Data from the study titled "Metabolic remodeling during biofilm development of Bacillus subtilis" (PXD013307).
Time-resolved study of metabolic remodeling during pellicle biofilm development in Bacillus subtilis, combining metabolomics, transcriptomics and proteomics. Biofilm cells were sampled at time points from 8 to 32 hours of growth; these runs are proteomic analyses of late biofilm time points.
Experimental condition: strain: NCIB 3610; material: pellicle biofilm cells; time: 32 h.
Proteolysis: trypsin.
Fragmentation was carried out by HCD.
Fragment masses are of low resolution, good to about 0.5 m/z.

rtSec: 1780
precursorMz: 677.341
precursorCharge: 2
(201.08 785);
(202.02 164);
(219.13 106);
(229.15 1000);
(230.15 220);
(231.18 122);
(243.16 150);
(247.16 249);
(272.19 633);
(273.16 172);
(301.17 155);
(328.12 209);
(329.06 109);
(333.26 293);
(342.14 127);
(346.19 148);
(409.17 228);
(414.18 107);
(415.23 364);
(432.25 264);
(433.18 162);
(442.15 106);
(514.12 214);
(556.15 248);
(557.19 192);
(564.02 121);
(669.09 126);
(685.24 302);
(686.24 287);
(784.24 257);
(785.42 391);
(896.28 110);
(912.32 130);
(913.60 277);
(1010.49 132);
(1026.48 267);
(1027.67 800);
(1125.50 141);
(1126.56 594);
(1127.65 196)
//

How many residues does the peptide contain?
It contains 11 residues.

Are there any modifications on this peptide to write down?
Negative.

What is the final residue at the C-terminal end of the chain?
R, that is, arginine.

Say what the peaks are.
229.15 b2 | 201.08 a2 | 272.19 y2 | 685.24 y5 | 1026.48 y8 | 784.24 y6 | 556.15 y4 | 409.17 y3 | 328.12 b3 | 1125.50 y9 | 912.32 y7 | 414.18 a4 | 442.15 b4

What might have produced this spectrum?
1. PMVNQVEFHPR	99%

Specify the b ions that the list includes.
b2, b3 and b4.